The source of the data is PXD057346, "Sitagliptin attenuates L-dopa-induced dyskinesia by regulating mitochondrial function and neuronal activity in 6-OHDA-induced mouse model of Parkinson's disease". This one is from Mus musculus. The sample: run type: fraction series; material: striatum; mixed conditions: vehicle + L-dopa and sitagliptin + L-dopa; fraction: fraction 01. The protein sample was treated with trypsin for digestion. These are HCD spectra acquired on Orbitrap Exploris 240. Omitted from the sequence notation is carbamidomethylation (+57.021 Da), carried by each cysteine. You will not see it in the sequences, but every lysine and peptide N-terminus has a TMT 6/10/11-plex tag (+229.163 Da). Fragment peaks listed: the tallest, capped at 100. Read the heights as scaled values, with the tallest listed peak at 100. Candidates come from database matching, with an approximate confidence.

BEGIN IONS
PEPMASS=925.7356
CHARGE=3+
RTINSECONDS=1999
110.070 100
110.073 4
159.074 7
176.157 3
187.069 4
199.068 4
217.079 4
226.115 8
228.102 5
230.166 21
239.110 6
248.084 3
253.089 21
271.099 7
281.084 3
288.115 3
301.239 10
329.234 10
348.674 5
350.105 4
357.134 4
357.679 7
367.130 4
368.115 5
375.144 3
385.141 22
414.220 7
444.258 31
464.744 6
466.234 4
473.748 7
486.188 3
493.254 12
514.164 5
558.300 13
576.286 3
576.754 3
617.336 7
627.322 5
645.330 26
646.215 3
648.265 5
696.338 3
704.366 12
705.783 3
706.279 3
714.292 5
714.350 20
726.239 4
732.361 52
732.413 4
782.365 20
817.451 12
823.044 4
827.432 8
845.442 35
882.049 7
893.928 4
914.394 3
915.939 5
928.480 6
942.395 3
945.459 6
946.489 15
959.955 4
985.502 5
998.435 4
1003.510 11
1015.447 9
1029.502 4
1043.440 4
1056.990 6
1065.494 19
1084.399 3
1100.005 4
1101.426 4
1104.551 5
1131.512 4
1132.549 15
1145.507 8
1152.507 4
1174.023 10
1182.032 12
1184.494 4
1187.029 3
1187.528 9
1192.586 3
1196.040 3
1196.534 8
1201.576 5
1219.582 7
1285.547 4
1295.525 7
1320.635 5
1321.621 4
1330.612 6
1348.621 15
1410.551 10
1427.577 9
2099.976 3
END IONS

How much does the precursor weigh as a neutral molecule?
2774.185 Da, obtained as 3 × (m/z − 1.00728).

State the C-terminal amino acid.
N, that is, asparagine.

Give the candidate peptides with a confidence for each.
VDNSSLTGESEPQTRSPDCTHDN
Chance of being right: 99%
Other contenders: nothing close

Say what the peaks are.
- imm H, 110.070
- b5, 732.361
- b6, 845.442
- b2, 444.258
- b4, 645.330
- y3, 385.141
- int(HD), 253.089
- intact tag, 230.166
- b5-18, 714.350
- b18^2, 1065.494
- b11, 1348.621
- b7, 946.489
- b9, 1132.549
- b3, 558.300
- a5, 704.366
- a6, 817.451
- b8, 1003.510
- y12-17, 1410.551
- b1, 329.234
- a1, 301.239
- b20-17^2, 1187.528
- y12, 1427.577
- int(PQ), 226.115
- b6-18, 827.432
- b19^2, 1145.507
- a4, 617.336
- b10, 1219.582
- int(TG), 159.074
- b7-18, 928.480
- int(TH), 239.110
- b11-18, 1330.612
- b18-17^2, 1056.990
- b15^2, 915.939
- int(DCTH), 514.164
- b4-18, 627.322
- y3-17, 368.115
- a9, 1104.551
- y12^2, 714.292
- b10-18, 1201.576
- a11, 1320.635
- b8-18, 985.502
- int(GE), 187.069
- int(PDCTHD), 726.239
- int(ES-18), 199.068
- y9, 1101.426
- y3-18, 367.130
- int(ES), 217.079
- y9-17, 1084.399
- int(TGES), 375.144
- y5, 646.215
- b20-18^2, 1187.029
- y4, 486.188
- y12-17^2 M+1, 706.279
- int(TGE), 288.115
- y12-17^2, 705.783
- b20^2, 1196.040
- y2, 248.084

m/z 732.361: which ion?
For m/z 732.361, the assignment is b5: the first 5 residues (VDNSS), charge 1+.

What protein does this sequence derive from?
Sodium/potassium-transporting ATPase subunit alpha-3 (Atp1a3, Q6PIC6), residues 203 to 225.

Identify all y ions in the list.
y2, y3, y4, y5, y9 and y12.

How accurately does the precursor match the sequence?
The expected m/z is 925.7490, making the error -14.5 ppm.